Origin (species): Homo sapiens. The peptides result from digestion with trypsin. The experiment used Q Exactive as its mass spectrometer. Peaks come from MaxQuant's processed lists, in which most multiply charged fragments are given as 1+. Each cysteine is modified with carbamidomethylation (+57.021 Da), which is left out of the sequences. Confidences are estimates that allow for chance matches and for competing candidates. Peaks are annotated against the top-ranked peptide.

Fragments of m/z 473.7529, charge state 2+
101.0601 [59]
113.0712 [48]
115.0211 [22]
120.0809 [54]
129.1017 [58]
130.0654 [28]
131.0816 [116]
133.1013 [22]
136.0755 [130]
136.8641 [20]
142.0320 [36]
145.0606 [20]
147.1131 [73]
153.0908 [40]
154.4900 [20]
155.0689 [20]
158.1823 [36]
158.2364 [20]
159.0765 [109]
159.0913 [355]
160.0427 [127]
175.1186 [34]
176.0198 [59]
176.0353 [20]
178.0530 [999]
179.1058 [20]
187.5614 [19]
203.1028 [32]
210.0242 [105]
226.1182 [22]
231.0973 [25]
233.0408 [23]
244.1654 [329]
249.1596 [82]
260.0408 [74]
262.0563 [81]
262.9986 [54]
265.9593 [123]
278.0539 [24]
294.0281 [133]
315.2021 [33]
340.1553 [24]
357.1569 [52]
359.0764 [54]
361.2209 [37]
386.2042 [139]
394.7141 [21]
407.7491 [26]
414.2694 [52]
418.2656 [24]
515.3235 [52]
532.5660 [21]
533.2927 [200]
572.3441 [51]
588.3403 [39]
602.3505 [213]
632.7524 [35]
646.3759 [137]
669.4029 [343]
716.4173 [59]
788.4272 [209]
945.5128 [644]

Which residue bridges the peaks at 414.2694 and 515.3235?
The match is threonine (T): gap 101.0541, residue mass 101.0477.

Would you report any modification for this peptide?
Modifications to report: none.

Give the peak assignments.
y1 +K 147.11; y2 +P 244.17; y4 +GL 414.27; y5 +T 515.32; y6 +S 602.35; y7 +W 788.43; y7 2+ 394.71; b2 +GT 159.08; y1-H2O 129.10; y5-H2O 2+ 249.16; y7-NH3 2+ 386.20; a2 131.08; immonium W 159.09

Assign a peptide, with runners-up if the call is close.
{"GTWSTGLPK": 0.99}

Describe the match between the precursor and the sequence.
The calculated m/z is 473.7533, so the error is -0.8 ppm.

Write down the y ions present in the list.
y1, y2, y4, y5, y6 and y7.

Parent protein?
Polyglutamine-binding protein 1 (PQBP1, O60828), residues 215 to 223.

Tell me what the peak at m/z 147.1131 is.
You are looking at y1 at m/z 147.1131, which corresponds to the last residue (K), charge 1+.